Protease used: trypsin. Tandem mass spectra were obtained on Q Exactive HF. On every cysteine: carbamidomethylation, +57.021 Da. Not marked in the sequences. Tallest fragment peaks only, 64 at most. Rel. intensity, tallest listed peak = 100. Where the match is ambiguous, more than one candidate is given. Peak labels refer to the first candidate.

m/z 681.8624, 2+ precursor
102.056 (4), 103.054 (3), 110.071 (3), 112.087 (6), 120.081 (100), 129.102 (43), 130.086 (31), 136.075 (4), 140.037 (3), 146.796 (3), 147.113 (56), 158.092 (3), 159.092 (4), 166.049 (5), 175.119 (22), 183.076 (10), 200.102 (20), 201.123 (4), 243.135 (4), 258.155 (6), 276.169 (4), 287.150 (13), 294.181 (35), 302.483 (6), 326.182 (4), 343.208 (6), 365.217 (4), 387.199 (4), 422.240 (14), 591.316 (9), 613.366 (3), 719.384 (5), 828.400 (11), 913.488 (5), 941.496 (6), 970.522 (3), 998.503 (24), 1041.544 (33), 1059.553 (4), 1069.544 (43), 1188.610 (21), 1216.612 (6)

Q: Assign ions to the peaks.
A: 120.081 immonium F; 147.113 y1; 1069.544 b9; 129.102 y1-18; 294.181 y2; 1041.544 y9-18; 130.086 y1-17; 998.503 b8; 1188.610 a10; 422.240 y4; 287.150 b2-17; 828.400 b6; 1216.612 b10; 112.087 immonium R-17; 941.496 b7; 913.488 a7; 276.169 y2-18; 1059.553 y9; 102.056 immonium E; 365.217 y3

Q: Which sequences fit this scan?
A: FRFETFLGAFK
How sure: confident

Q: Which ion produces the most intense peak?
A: The ion at m/z 120.081 is immonium F, corresponding to the immonium ion of phenylalanine.

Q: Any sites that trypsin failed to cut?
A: Yes, 1: after R2.